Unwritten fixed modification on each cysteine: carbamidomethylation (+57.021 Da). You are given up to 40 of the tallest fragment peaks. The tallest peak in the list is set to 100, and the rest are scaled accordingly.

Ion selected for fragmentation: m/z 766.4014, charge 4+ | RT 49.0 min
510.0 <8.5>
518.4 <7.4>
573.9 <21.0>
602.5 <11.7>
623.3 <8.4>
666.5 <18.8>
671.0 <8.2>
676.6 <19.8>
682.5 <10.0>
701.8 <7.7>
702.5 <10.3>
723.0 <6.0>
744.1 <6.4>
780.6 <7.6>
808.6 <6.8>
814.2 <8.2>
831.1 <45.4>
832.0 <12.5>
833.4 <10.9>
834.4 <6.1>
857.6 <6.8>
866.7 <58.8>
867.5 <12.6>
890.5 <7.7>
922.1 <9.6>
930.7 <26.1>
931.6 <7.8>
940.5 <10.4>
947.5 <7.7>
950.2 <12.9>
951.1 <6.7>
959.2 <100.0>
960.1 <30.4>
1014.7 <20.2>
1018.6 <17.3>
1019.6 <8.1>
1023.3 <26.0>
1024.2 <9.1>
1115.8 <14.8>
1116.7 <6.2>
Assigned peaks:
- b10²⁺, 510.0
- b11²⁺, 573.9
- b12²⁺, 602.5
- b5, 623.3
- b13²⁺ or y11²⁺, 666.5
- y18³⁺, 682.5
- b14²⁺, 701.8
- y12²⁺, 723.0
- y13²⁺, 780.6
- y23³⁺, 814.2
- y14²⁺, 831.1
- b7, 833.4
- b7+i, 834.4
- y15²⁺ or b17²⁺, 866.7
- y16²⁺, 930.7
- y26³⁺, 940.5
- b9, 947.5
- y17²⁺, 959.2
- b10, 1018.6
- b10+i, 1019.6
- y18²⁺, 1023.3
- y21²⁺, 1115.8
What it could be:
1) IMIHQPLGGAQGQATDIEIQANEILHHK (0.99)
PTMs: none
Chemical formula: C133H216N40O41S
Calculated monoisotopic mass: 3061.5767 Da
Share of listed intensity explained: 69%
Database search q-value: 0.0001
From protein: ATP-dependent Clp protease proteolytic subunit (CHLRE_12g486100v5, A8IL21)
Location: 171-198
Stretches of unproven order: I1-M2, I3-Q5, P6-L7, Q13-A14, I17-K28

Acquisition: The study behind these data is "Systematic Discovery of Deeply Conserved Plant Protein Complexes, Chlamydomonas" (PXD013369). Sample organism: Chlamydomonas reinhardtii. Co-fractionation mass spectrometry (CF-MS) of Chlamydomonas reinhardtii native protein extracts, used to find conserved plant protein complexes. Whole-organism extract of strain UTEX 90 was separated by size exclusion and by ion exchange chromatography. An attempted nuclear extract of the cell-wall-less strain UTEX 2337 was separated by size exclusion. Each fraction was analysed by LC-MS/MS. Recorded for this sample: run type: fraction series; material: whole cells; fraction: 50. The protease used was trypsin. These are CID spectra. Expect fragment mass errors of up to 0.5 m/z.